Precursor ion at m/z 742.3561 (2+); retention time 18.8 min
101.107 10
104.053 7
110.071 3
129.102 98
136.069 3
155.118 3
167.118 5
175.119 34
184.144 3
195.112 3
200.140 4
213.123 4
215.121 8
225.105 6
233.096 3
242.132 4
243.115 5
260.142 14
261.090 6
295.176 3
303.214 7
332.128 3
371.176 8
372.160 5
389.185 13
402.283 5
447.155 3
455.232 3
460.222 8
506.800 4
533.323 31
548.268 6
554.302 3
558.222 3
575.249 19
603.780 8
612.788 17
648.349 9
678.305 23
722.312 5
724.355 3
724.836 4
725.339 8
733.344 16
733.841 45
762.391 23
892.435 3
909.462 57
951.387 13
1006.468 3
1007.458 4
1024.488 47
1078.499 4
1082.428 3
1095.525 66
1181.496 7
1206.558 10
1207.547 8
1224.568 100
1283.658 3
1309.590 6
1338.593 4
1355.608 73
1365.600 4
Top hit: KMEADFNDMVKR 0.99
Calculated monoisotopic mass: 1482.6959 Da | Mass error: +1.2 ppm | Share of listed intensity explained: 81% | Bond coverage: 11 of 11 | Organism: Akkermansia muciniphila | Measured neutral mass: 1482.698 Da
Peaks accounted for:
101.107,a1
104.053,imm M
175.119,y1
233.096,int ME-CO
242.132,b2-H2O
243.115,b2-NH3
260.142,b2
261.090,int ME
303.214,y2
332.128,int MEA
371.176,b3-H2O
372.160,b3-NH3
389.185,b3
402.283,y3
447.155,int MEAD
455.232,y7 2+
460.222,b4
533.323,y4
548.268,y9 2+
558.222,b5-NH3
575.249,b5
603.780,y10-H2O 2+
612.788,y10 2+
648.349,y5
678.305,y11 2+
722.312,b6
733.344,precursor-H2O 2+
733.841,precursor-NH3 2+
762.391,y6
892.435,y7-NH3
909.462,y7
951.387,b8
1006.468,y8-H2O
1007.458,y8-NH3
1024.488,y8
1078.499,y9-NH3
1082.428,b9
1095.525,y9
1181.496,b10
1206.558,y10-H2O
1207.547,y10-NH3
1224.568,y10
1309.590,b11
1338.593,y11-NH3
1355.608,y11

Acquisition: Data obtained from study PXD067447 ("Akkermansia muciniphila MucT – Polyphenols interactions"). Origin (species): Akkermansia muciniphila ATCC BAA-835. Conditions of this sample: strain: MucT (ATCC BAA-835); material: cells; medium: basal medium; treatment: vehicle control; time: 21 h. Protein cleavage by trypsin. How were the spectra acquired? On Orbitrap Exploris 480, using HCD.